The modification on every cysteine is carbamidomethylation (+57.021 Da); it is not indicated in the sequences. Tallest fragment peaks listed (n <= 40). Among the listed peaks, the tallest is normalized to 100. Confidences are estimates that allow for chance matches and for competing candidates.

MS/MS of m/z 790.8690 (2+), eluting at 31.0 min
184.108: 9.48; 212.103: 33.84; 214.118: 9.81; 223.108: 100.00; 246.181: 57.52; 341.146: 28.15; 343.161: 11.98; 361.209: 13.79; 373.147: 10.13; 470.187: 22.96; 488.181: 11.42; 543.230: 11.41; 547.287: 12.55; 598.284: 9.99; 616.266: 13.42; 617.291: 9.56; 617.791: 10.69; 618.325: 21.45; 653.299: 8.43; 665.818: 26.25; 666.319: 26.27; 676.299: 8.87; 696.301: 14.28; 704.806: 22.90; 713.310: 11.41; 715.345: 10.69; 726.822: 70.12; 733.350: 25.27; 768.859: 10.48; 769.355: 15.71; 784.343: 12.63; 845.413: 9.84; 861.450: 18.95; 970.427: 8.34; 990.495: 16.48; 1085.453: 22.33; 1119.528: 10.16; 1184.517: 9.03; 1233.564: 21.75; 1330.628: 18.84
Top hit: SYPNEEKDAWDVK
How sure: 0.99
Other possibilities: none
Mass error: +5.1 ppm
Explained intensity: 66%
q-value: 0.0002
Protein match: Disintegrin and metalloproteinase domain-containing protein 17 (ADAM17, P78536)
Measured neutral mass: 1579.723 Da
Order not shown by the fragments: S1-Y2, V12-K13
Ions assigned: 184.108 (int(PN-CO)), 212.103 (int(PN)), 223.108 (a2), 246.181 (y2), 341.146 (int(PNE)), 361.209 (y3), 470.187 (int(PNEE)), 488.181 (int(DAWD)), 547.287 (y4), 598.284 (int(PNEEK)), 617.291 (y10 2+), 617.791 (y10 2+ iso1), 618.325 (y5), 665.818 (y11 2+), 666.319 (y11 2+ iso1), 713.310 (int(PNEEKD)), 715.345 (y6-H2O), 733.350 (y6), 861.450 (y7), 990.495 (y8), 1119.528 (y9), 1233.564 (y10), 1330.628 (y11)

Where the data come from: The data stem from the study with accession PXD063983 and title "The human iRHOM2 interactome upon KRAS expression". Source organism: Homo sapiens. Experimental condition: material: cells (anti-HA immunoprecipitate); genotype: HA-iRhom2 wild type; treatment: KRAS G12V expression; medium: DMEM high glucose with 10% FBS; extract: anti-HA pull-down, on-bead tryptic digest. The protein sample was treated with trypsin for digestion. Instrument and fragmentation method: Q Exactive, HCD.